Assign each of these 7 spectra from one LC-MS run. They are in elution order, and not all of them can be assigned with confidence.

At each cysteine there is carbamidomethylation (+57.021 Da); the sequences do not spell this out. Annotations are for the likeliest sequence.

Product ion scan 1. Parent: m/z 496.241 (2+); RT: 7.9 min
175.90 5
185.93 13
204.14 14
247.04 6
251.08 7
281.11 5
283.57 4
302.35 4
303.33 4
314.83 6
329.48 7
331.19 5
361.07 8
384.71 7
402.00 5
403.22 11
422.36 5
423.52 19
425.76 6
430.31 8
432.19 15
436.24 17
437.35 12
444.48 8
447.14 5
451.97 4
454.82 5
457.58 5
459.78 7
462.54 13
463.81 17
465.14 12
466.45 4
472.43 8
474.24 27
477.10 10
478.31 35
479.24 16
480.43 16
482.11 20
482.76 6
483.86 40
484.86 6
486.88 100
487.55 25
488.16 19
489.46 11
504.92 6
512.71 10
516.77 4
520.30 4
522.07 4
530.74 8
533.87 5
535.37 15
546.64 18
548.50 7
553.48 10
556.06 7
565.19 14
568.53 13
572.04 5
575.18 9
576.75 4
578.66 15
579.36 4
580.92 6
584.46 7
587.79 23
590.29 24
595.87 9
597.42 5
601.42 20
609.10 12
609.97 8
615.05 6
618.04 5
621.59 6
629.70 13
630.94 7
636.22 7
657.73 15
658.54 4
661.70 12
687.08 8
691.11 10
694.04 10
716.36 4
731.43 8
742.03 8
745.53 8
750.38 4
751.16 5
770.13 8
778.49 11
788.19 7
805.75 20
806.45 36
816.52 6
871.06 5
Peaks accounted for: -
Suggested sequence: no peptide assigned

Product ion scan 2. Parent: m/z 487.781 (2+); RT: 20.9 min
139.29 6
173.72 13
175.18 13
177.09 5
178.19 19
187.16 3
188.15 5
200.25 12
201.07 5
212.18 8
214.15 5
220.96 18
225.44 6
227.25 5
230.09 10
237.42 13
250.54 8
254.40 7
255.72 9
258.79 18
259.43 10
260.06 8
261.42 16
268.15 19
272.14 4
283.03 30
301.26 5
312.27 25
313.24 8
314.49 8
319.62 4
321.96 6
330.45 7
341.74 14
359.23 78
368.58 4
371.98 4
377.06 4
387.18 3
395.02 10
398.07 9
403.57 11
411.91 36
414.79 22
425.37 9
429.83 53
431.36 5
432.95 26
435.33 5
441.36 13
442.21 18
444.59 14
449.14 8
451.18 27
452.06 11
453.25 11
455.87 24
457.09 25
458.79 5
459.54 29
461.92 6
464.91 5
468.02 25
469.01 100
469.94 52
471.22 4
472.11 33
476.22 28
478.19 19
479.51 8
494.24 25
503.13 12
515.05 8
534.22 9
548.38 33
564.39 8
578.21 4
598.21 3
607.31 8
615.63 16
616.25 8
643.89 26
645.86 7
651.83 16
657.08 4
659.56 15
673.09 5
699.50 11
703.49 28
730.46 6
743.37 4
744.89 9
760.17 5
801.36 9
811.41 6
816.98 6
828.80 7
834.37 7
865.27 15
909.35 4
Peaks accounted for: -
Suggested sequence: none found

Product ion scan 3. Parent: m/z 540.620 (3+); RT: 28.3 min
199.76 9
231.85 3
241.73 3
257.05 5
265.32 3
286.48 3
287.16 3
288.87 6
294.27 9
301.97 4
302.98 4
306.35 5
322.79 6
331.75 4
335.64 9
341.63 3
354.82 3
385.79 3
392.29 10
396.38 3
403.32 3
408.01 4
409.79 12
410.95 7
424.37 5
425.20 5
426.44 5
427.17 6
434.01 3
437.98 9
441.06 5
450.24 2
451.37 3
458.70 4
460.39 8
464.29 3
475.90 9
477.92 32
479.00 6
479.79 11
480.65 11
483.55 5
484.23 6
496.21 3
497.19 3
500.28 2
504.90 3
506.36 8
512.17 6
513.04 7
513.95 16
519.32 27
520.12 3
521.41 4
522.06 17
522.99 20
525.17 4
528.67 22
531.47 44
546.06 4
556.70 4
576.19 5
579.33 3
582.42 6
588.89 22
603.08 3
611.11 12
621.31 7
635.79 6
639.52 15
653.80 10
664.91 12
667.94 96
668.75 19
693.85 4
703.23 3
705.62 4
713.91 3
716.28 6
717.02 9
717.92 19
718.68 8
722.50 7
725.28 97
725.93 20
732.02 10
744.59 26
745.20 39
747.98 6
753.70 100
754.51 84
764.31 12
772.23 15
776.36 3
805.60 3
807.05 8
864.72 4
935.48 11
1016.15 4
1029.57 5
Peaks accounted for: y8 = 1029.57; y10++ +TM(+15.99) = 639.52; y11++ +G = 667.94; y12++ +D = 725.28; y13++ +G = 753.70; b9++ = 475.90; y8-H2O++ = 506.36; y9++ or b11++ = 588.89
Suggested sequence: IGDGTM(+15.99)TEEIIRLR
P(correct): 90%
Lower-ranked matches: none close

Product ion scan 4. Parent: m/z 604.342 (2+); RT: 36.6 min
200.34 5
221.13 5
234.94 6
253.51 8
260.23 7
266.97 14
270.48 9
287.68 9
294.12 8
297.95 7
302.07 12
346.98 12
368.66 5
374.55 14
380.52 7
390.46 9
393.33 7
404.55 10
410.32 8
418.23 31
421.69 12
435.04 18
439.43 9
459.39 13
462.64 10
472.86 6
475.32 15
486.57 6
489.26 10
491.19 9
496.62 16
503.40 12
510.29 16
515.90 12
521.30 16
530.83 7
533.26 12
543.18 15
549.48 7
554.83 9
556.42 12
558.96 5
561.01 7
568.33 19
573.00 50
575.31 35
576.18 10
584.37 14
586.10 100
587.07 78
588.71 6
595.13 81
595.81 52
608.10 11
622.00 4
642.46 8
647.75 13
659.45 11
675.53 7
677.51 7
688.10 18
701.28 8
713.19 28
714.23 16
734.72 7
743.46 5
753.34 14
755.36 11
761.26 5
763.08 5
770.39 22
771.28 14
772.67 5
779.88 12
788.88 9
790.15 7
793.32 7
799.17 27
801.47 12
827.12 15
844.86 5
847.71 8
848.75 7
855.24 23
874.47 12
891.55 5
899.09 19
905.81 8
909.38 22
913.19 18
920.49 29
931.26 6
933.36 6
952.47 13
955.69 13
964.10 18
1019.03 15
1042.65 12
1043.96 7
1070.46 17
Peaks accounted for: y4 = 418.23; y6 +QL = 659.45; y8 +FN = 920.49; y9++ +V = 510.29; y10++ +T = 561.01; b4 = 435.04; b8 = 891.55; b8-NH3 = 874.47; p-H2O++ = 595.13
Suggested sequence: STVFNQLTGLK
P(correct): 90%
Lower-ranked matches: none close

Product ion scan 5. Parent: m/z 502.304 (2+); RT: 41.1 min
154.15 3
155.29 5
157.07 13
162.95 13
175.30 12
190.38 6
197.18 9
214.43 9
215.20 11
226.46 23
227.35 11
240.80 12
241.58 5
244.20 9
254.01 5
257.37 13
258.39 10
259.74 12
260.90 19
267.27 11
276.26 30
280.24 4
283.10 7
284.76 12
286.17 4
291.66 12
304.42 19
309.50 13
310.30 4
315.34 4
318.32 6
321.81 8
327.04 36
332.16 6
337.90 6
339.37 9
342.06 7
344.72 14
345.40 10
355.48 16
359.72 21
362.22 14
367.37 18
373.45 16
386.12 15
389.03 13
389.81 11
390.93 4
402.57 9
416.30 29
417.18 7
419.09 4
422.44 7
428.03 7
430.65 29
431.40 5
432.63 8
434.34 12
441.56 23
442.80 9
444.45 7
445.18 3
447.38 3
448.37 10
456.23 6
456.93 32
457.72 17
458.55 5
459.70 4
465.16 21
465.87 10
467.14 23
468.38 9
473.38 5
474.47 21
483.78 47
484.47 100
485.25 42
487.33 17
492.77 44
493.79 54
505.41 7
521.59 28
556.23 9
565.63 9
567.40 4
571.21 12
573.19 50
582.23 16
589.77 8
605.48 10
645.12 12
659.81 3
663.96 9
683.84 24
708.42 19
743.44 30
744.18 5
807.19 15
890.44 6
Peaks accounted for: -
Suggested sequence: unidentified

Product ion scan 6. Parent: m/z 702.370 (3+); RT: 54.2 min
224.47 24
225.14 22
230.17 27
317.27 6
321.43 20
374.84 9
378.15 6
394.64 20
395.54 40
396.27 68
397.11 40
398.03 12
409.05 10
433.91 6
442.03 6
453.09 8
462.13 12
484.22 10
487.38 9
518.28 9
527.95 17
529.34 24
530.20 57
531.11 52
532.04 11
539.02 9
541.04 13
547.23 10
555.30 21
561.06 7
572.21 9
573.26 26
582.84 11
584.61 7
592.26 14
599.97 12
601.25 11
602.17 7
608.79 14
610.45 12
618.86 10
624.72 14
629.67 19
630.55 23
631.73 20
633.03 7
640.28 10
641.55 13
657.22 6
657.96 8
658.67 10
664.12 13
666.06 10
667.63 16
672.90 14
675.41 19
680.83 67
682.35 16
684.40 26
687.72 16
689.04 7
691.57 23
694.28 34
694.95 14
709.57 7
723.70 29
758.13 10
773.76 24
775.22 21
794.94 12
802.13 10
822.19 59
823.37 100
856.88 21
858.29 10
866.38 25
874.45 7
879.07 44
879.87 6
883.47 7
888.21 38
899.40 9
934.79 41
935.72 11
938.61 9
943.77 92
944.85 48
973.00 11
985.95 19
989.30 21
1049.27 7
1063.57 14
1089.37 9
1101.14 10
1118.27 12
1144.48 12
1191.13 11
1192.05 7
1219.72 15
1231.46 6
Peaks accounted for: -
Suggested sequence: not identified

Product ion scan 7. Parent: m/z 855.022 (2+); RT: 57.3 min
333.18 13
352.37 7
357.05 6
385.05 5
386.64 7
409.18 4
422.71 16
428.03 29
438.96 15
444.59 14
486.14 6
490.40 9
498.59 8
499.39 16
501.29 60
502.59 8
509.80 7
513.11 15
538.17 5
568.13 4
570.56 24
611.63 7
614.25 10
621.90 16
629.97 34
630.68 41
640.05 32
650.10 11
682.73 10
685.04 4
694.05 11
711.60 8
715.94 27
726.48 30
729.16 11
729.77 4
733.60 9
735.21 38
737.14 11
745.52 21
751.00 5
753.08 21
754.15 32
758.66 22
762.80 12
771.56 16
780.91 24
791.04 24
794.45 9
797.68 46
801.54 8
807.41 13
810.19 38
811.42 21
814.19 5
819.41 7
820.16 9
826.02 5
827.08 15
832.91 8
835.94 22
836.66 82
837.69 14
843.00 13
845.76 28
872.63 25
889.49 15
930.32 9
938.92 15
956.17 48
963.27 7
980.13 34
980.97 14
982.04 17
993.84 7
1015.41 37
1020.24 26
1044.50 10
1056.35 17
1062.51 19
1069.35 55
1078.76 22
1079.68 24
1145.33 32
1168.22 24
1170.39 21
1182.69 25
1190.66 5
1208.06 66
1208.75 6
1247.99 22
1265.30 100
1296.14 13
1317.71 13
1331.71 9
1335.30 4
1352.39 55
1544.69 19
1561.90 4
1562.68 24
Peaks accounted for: -
Suggested sequence: not identified

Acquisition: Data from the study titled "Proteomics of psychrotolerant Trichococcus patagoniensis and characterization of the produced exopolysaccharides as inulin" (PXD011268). The sample was sourced from Trichococcus patagoniensis. Cells lysed by French press; 40 µg protein run briefly on SDS gel, Coomassie stained, reduced and carbamidomethylated, cut into 4 slices, in-gel trypsin digestion; nanoLC–LTQ-Orbitrap XL MS/MS. Experimental condition: strain: DSM 18806T; material: cells; treatment: growth at 0 °C; extract: French press lysate, in-gel tryptic digest; fraction: gel slice b. Proteins were proteolysed with trypsin. The method of fragmentation was CID. MS2 resolution: low (0.5 m/z tolerance).